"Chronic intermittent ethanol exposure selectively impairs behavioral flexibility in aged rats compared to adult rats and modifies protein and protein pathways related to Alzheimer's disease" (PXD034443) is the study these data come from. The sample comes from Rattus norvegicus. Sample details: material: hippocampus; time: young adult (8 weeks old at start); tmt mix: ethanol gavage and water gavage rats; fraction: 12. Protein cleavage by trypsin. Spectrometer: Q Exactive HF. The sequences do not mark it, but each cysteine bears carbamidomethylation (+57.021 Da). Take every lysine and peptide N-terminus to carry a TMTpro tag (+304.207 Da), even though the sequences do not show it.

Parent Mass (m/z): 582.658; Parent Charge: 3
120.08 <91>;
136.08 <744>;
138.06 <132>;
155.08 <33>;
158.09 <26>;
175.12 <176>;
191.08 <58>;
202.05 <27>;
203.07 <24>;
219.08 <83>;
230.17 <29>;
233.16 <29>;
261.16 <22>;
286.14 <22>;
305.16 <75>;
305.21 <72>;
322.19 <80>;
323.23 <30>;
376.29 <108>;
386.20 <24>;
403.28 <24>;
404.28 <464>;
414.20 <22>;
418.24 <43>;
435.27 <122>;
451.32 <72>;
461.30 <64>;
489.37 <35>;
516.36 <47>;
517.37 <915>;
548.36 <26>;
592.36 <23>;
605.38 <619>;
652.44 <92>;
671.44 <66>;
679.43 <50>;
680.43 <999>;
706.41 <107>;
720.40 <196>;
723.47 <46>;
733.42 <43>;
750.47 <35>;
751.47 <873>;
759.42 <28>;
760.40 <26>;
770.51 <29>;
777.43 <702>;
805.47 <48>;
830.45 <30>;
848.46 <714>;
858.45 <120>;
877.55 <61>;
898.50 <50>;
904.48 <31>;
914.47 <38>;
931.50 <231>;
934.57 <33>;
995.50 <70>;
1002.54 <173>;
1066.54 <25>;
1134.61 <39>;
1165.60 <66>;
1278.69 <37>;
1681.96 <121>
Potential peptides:
1) VIYAM[Oxidation]AGDGLLFR	almost certain, 99%
Chemical formula: C74[13C]7H129N17[15N]2O21S
Theoretical neutral mass: 1744.9507 Da
Share of listed intensity explained: 86%
Backbone bonds with an ion: 12 of 12
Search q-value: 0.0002
Protein: Solute carrier family 7, member 14 (Slc7a14, D3ZSU3)
Position in protein: 360-372
Species: Rattus norvegicus
Assigned peaks: 120.08 immonium F; 136.08 immonium Y; 158.09 y1-NH3; 175.12 y1; 191.08 int AM[Oxidation]-CO; 219.08 int AM[Oxidation]; 233.16 int LF-CO; 261.16 int LF; 286.14 int DGL; 305.16 y2-NH3; 305.21 tag ion; 322.19 y2; 376.29 a1; 404.28 b1; 418.24 y3-NH3; 435.27 y3; 489.37 a2; 517.37 b2; 548.36 y4; 605.38 y5; 652.44 a3; 680.43 b3; 720.40 y6; 723.47 a4; 751.47 b4; 759.42 y7-H2O; 760.40 y7-NH3; 777.43 y7; 830.45 y8-H2O; 848.46 y8; 898.50 b5; 931.50 y9-CH4SO; 995.50 y9; 1002.54 y10-CH4SO; 1066.54 y10; 1134.61 b9-CH4SO; 1165.60 y11-CH4SO; 1278.69 y12-CH4SO